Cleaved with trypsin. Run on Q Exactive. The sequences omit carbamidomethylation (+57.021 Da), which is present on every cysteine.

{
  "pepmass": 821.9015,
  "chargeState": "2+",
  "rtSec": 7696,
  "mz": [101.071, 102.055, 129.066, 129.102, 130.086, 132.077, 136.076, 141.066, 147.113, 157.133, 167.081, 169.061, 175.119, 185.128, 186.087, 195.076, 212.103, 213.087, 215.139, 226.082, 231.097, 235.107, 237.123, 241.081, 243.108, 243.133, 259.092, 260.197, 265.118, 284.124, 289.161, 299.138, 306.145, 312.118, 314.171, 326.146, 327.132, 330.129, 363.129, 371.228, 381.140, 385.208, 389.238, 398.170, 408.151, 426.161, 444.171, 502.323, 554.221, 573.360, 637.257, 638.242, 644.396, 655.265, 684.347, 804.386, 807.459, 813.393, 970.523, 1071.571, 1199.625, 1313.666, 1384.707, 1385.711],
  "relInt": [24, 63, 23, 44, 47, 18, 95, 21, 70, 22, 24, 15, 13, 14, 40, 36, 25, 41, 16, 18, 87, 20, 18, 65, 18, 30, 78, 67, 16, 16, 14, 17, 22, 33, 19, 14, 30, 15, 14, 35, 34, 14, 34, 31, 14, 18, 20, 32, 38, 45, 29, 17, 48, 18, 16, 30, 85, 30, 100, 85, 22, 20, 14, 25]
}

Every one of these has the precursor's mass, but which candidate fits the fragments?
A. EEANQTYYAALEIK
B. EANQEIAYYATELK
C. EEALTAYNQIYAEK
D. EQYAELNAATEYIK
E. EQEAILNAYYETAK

Option A, EEANQTYYAALEIK.

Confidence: 99%
Peaks accounted for:
147.113	y1
260.197	y2
389.238	y3
502.323	y4
573.360	y5
644.396	y6
807.459	y7
970.523	y8
1071.571	y9
1199.625	y10
1313.666	y11
1384.707	y12
259.092	b2
330.129	b3
444.171	b4
129.102	y1-H2O
130.086	y1-NH3
371.228	y3-H2O
684.347	y12-NH3 2+
241.081	b2-H2O
312.118	b3-H2O
426.161	b4-H2O
554.221	b5-H2O
655.265	b6-H2O
102.055	a1
231.097	a2
813.393	prec-NH3 2+
157.133	int AL-CO
185.128	int AL
186.087	int AN
215.139	int LE-CO
235.107	int YA
237.123	int TY-CO
243.108	int NQ
243.133	int LE
265.118	int TY
299.138	int YY-CO
306.145	int YAA
314.171	int ALE
327.132	int YY
385.208	int AALE
398.170	int YYA
101.071	imm(Q)
136.076	imm(Y)